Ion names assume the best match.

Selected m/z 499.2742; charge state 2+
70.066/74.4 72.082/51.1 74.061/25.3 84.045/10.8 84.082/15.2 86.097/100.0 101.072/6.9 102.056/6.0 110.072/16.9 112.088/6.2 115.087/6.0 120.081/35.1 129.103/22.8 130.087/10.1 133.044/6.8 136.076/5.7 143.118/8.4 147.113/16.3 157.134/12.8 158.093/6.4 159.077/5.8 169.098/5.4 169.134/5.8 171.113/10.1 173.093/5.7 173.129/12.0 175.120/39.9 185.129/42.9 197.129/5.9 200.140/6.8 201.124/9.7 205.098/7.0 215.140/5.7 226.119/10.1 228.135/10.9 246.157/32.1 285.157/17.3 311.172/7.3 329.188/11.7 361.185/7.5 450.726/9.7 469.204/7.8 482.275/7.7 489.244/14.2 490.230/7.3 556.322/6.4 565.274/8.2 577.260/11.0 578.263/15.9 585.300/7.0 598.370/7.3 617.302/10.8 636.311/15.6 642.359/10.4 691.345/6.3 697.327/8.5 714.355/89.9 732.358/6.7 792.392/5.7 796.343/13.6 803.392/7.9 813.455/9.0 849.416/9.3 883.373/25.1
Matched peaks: 86.097 (Imm-L/I), 714.355 (y7), 70.066 (Imm-P), 72.082 (Imm-V), 185.129 (b2), 175.120 (y1), 246.157 (y2), 489.244 (y5), 157.134 (a2), 617.302 (y6), 84.045 (Imm-Q-NH3), 171.113 (int. AV), 226.119 (int. PQ), 697.327 (y7-NH3), 143.118 (int. AV-CO), 469.204 (int. PQGAD), 361.185 (y3), 101.072 (Imm-Q), 158.093 (y1-NH3), 112.088 (Imm-R-NH3), 197.129 (int. VP), 169.134 (int. VP-CO)
Peptide: LAVPQGADAR [firm]
Modified residues: none | Calculated monoisotopic mass: 996.5352 Da | Precursor mass error: -1.4 ppm | Bond coverage: 7 of 9 | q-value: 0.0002 | Neutral mass: 996.534 Da | Stretches of unproven order: L1-A2, G6-A7

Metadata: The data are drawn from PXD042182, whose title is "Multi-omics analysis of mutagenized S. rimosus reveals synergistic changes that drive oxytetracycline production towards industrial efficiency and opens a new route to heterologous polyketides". Derived from Streptomyces rimosus subsp. rimosus. Recorded for this sample: material: cells. Protein digestion was performed with trypsin. Data acquired on Q Exactive HF. Fragment peaks have been charge-reduced to 1+ wherever their charge could be determined.